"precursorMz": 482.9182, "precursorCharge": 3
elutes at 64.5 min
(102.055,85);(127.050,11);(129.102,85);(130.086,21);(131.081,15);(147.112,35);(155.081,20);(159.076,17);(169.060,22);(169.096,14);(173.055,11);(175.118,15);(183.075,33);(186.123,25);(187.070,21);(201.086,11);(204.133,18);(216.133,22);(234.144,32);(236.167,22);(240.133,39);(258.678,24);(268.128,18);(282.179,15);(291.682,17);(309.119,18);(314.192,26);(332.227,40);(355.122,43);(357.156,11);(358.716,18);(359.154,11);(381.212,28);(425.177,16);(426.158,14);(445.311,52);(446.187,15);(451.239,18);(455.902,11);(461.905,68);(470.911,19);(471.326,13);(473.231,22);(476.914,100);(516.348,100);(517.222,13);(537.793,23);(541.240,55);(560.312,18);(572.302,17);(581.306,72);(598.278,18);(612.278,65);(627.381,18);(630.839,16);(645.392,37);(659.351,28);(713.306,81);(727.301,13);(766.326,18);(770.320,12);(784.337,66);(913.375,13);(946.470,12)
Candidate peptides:
#1 EGVSKDDAEALK[Carbamidomethyl]K - 0.75
Neutral mass: 1445.733 Da
Fragment annotation: 476.91 -> precursor-H2O+++ | 516.35 -> y4 | 129.10 -> y1-H2O | 102.06 -> a1 | 713.31 -> b7-H2O | 581.31 -> y10++ | 784.34 -> b8-H2O | 445.31 -> y3 | 332.23 -> y2 | 645.39 -> y5 | 147.11 -> y1 | 183.08 -> AE-H2O internal | 659.35 -> y12++ | 314.19 -> y5-H2O++ | 258.68 -> y4++ | 537.79 -> y9++ | 169.06 -> b2-H2O | 216.13 -> SK internal | 187.07 -> b2 | 130.09 -> y1-NH3 | 268.13 -> b3-H2O | 358.72 -> y6++ | 627.38 -> y5-H2O | 598.28 -> b6-H2O | 159.08 -> a2 | 572.30 -> y10-H2O++ | 630.84 -> y11++ | 446.19 -> SKDD internal | 946.47 -> y8 | 359.15 -> KDD internal | 201.09 -> AE internal | 357.16 -> b7-H2O++

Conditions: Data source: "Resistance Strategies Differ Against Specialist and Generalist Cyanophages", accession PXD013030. Conditions of this sample: organism: Synechococcus; treatment: cyanophage infection. Proteins were proteolysed with trypsin. The peptide ions were fragmented by HCD; the mass spectrometer was Q Exactive.